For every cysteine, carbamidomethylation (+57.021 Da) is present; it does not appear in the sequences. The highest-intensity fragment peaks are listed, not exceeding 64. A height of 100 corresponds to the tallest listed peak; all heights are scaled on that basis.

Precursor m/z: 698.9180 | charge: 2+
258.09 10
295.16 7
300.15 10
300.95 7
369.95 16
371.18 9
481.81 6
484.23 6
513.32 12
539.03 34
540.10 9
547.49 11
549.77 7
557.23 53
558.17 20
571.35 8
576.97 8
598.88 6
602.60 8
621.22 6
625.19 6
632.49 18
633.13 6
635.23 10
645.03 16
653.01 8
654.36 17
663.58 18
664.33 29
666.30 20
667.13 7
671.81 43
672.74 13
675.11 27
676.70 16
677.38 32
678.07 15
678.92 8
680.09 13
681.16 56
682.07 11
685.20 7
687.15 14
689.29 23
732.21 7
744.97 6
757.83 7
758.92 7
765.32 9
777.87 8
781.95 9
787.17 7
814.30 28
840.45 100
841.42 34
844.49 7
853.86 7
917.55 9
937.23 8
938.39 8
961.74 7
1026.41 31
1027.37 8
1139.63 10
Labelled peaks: 840.45: y8+, 557.23: b5+, 841.42: y8+ iso1, 539.03: b5-H2O+, 1026.41: y9+, 558.17: b5+ iso1, 654.36: b6+, 1139.63: y10+, 258.09: b3+, 540.10: b5-H2O+ iso1, 1027.37: y9+ iso1
Leading candidate: TGVLWPIGIATLR (prob. 90%)
Modified residues: none; Matched intensity: 32%; Bond coverage: 4 of 12; Observed mass: 1395.821 Da

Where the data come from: The sample originates from Pieris rapae rapae. Sample conditions: health: wild-caught adult male. Cleaved with trypsin. MS instrument: Orbitrap Fusion Lumos | fragmentation: CID. The fragment scans are low resolution (about ±0.5 m/z).